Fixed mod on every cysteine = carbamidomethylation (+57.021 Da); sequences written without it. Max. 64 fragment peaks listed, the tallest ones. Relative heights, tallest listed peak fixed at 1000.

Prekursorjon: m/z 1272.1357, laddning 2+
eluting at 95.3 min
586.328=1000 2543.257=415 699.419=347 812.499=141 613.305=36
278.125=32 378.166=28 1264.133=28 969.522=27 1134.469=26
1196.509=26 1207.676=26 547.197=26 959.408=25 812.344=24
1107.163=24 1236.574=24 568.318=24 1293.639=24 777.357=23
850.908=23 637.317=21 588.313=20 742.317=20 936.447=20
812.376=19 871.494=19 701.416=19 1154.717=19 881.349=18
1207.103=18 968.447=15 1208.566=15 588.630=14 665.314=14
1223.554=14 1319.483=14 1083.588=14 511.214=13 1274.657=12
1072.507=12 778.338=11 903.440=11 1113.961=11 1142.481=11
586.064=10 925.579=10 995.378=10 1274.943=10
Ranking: {"TEFLSSYMSNTEDIILIPGSLGR": "90%"}
Chemical formula: C112H179N27O38S
Monoisotopic mass: 2542.2625 Da
Precursor mass error: -2.2 ppm
Intensity explained: 74%
Bonds covered: 7 of 22
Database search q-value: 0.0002
Observed mass: 2542.257 Da
Ions assigned:
* 378.166 = b3
* 568.318 = y6-H2O
* 586.328 = y6
* 637.317 = a6
* 665.314 = b6
* 699.419 = y7
* 812.499 = y8
* 925.579 = y9
* 959.408 = b8
* 1142.481 = b10-H2O
* 2543.257 = prec

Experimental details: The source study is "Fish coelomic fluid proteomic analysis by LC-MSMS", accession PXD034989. Digested with trypsin. Source instrument: timsTOF Pro.